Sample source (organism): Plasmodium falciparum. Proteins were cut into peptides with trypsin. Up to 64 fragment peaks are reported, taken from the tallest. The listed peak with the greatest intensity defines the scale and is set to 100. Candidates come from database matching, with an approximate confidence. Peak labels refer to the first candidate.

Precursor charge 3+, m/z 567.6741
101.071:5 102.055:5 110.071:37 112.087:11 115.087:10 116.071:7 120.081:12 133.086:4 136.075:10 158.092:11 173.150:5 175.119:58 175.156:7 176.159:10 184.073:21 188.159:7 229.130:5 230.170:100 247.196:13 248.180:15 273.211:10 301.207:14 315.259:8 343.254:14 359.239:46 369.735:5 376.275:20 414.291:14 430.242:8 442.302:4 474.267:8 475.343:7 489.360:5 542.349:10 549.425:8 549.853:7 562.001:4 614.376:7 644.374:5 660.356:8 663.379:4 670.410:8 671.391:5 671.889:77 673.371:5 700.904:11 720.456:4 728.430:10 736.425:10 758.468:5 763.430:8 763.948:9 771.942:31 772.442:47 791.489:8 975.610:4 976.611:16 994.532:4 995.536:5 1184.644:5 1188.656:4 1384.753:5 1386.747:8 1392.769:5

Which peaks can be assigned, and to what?
y1 at 175.119, y3 at 359.239, y4 at 474.267, y10^2+ at 700.904, b1 at 301.207, b2 at 414.291, b3 at 542.349, b4 at 670.410, b6^2+ at 549.853, b7^2+ at 614.376, b8^2+ at 671.889, b9^2+ at 728.430, b10^2+ at 763.948, y1-NH3 at 158.092, y2-NH3 at 229.130, b8-NH3^2+ at 663.379, a1 at 273.211, parent-NH3^3+ at 562.001, internal AK(+229.16)ED at 673.371, immonium Q at 101.071, immonium E at 102.055, immonium R-NH3 at 112.087, cleaved tag at 230.170

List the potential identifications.
* (+229.16)-ALQQAK(+229.16)EDLAR | 99%

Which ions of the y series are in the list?
y1, y3, y4 and y10.

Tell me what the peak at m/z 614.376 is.
m/z: 614.376 | Ion: b7^2+ | Description: the first 7 residues (ALQQAKE), charge 2+